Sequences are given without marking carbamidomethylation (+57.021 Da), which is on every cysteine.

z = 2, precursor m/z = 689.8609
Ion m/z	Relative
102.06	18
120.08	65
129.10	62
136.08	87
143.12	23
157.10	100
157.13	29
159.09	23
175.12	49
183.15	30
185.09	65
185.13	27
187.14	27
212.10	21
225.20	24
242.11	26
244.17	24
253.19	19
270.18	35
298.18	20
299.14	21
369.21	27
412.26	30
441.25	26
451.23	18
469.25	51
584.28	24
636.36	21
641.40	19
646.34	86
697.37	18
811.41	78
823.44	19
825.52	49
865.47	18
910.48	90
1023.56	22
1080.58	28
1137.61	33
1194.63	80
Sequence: SPGGGLVNLDFFR
Confidence: 99%
PTMs: none
Calculated mass: 1377.7041 Da
Precursor mass error: +2.3 ppm
Bond coverage: 10 of 12
Measured neutral mass: 1377.707 Da
Residues whose order the peaks leave open: L6-V7
Matched peaks: immonium F (120.08) | a2 (157.10) | y1 (175.12) | b2 (185.09) | int. PGG (212.10) | b3 (242.11) | int. GLV (270.18) | b4 (299.14) | b6-18 (451.23) | y3 (469.25) | y4 (584.28) | y12^2 (646.34) | y5 (697.37) | y6 (811.41) | y8 (1023.56) | y9 (1080.58) | y10 (1137.61) | y11 (1194.63)

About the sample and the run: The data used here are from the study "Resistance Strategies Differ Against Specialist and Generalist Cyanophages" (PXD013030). Sample details: organism: Synechococcus; treatment: cyanophage infection. Proteins were proteolysed with trypsin. Fragmentation by HCD; spectra measured on Q Exactive.